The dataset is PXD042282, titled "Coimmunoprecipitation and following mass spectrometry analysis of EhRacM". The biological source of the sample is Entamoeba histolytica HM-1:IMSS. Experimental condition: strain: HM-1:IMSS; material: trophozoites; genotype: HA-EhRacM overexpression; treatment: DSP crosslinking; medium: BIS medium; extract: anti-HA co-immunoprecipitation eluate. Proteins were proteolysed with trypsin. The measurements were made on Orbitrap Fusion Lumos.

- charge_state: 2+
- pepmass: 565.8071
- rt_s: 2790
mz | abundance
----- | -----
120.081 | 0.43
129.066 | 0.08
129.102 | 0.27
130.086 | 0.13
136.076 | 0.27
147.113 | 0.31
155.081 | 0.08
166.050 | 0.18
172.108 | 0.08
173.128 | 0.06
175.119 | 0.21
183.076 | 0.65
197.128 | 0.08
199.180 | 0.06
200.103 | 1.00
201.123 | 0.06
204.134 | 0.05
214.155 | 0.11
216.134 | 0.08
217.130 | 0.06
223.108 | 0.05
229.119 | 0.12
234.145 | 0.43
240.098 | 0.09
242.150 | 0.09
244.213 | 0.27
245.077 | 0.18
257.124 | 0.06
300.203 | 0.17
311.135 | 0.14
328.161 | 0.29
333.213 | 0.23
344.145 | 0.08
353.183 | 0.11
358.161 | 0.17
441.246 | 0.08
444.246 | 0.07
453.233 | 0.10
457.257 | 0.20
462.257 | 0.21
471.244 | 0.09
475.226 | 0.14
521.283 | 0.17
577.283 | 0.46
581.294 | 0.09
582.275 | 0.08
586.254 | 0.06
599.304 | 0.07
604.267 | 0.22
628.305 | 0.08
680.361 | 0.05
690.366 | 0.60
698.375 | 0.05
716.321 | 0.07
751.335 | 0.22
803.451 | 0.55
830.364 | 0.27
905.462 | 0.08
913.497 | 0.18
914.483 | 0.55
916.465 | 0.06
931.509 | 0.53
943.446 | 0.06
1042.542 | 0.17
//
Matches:
#1 AQQLLDEVSK (prob. 0.99)
PTMs: none
Molecular formula: C48H83N13O18
Mass error: +1.5 ppm
Share of listed intensity explained: 68%
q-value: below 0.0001
Protein: TolA protein, putative (EHI_159620, C4LX42)
Position in protein: 127-136
Organism: Entamoeba histolytica
Peaks accounted for: y1 +K 147.113, y2 +S 234.145, y3 +V 333.213, y4 +E 462.257, y5 +D 577.283, y6 +L 690.366, y7 +L 803.451, y8 +Q 931.509, b2 +AQ 200.103, b3 +Q 328.161, b4 +L 441.246, y1-H2O 129.102, y1-NH3 130.086, y2-H2O 216.134, y4-H2O 444.246, y8-H2O 913.497, y8-NH3 914.483, y8-H2O++ 457.257, y9-NH3 1042.542, y9-H2O++ 521.283, b2-NH3 183.076, b3-NH3 311.135, a2 172.108, internal LD-CO 201.123, internal QL-CO 214.155, internal LD 229.119, internal QL 242.150, internal DE 245.077, internal QQ 257.124, internal DEV 344.145, internal LDE 358.161, internal LLDE 471.244